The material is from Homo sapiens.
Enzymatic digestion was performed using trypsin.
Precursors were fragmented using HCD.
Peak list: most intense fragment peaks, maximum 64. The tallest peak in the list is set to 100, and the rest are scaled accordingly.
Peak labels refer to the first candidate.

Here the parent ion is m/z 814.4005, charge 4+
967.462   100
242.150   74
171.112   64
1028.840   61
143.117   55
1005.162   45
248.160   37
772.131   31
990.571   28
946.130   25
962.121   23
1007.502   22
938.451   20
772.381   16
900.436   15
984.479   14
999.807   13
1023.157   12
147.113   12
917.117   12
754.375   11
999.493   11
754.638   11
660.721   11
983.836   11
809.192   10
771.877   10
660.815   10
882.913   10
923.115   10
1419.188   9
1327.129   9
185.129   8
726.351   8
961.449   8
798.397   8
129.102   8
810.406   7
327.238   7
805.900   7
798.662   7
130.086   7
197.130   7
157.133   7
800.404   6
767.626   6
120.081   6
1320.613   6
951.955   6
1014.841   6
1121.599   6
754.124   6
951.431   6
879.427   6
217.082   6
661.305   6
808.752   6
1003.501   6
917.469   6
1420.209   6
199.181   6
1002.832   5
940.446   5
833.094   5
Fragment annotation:
- 147.113: y1
- 248.160: y2
- 951.431: y15++
- 900.436: y22+++
- 938.451: y23+++
- 967.462: y24+++
- 1005.162: y25+++
- 754.124: y25++++
- 1028.840: y26+++
- 771.877: y26++++
- 171.112: b2
- 242.150: b3
- 129.102: y1-H2O
- 130.086: y1-NH3
- 143.117: a2
- 157.133: internal LA-CO
- 185.129: internal LA
- 217.082: internal DT
- 120.081: imm(F)
- 754.375: y25++++ M+1
- 772.131: y26++++ M+1
- 772.381: y26++++ M+2
Ranked matches: {"GLALSNSDVIRQVHNSFARQQM(ox)FEFDTK": "good"}
Explained intensity: 60%
Source protein: Ubiquitin carboxyl-terminal hydrolase isozyme L5 (UCHL5, Q9Y5K5)
Residues: 127-154
Order taken from the database: G1-L2, S7-V13, H14-D26